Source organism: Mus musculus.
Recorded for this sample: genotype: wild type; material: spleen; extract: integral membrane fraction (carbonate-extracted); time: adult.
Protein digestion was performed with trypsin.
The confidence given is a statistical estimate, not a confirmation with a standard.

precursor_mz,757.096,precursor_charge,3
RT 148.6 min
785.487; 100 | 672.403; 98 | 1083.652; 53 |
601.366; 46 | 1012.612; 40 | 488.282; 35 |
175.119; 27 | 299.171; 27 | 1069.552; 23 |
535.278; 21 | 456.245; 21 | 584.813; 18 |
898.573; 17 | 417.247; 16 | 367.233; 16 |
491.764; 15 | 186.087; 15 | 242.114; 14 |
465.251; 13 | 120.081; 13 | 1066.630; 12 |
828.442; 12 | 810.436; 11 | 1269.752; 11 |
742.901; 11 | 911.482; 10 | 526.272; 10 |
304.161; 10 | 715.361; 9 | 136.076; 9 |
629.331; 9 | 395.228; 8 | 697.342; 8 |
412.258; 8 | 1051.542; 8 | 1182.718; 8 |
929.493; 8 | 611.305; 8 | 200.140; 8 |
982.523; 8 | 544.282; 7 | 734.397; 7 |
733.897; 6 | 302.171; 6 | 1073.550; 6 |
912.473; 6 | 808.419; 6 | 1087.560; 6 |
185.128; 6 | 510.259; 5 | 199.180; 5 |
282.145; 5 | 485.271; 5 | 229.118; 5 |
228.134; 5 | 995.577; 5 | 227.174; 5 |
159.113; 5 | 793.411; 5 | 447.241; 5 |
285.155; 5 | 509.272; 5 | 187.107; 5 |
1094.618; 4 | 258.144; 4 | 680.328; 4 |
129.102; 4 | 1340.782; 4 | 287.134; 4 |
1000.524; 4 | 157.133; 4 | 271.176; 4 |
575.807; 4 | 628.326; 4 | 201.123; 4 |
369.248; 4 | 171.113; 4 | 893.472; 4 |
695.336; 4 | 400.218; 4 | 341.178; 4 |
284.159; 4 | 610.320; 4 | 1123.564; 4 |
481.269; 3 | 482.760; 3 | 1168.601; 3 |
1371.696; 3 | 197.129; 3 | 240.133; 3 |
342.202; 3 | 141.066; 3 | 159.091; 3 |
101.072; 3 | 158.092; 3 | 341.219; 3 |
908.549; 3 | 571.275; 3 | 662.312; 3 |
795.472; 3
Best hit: QGLIDTSLTASVANLLAIAIER (prob. 99%)
Elemental formula: C99H173N27O33
Theoretical neutral mass: 2268.2689 Da
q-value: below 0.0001
Protein's organism: Mus musculus
Measured neutral mass: 2268.266 Da
Residues the ladder does not order: Q1-G2, D5-T6
Interpreted peaks:
785.487 → y7
672.403 → y6
1083.652 → y10
601.366 → y5
1012.612 → y9
488.282 → y4
175.119 → y1
299.171 → b3
1069.552 → b11-H2O
898.573 → y8
417.247 → y3
186.087 → b2
1066.630 → y10-NH3
828.442 → b8
810.436 → b8-H2O
1269.752 → y12
911.482 → b9-H2O
304.161 → y2
715.361 → b7
395.228 → b4-NH3
412.258 → b4
1182.718 → y11
929.493 → b9
611.305 → b6-NH3
200.140 → internal-NL-CO
982.523 → b10-H2O
302.171 → internal-TSL
912.473 → b9-NH3
1087.560 → b11
185.128 → internal-LA
510.259 → b5-NH3
199.180 → internal-LI-CO
282.145 → b3-NH3
229.118 → internal-ID
228.134 → internal-NL
227.174 → internal-LI
159.113 → internal-SV-CO
285.155 → internal-VAN
509.272 → b5-H2O
187.107 → internal-SV
258.144 → internal-ASV
1340.782 → y13
287.134 → y2-NH3
1000.524 → b10
157.133 → internal-LA-CO
271.176 → a3
628.326 → b6
201.123 → internal-SL
369.248 → internal-LAIA
171.113 → internal-GL
400.218 → y3-NH3
284.159 → internal-TSL-H2O
610.320 → b6-H2O
240.133 → internal-ASV-H2O
342.202 → internal-LID
101.072 → a1
158.092 → a2
341.219 → internal-NLL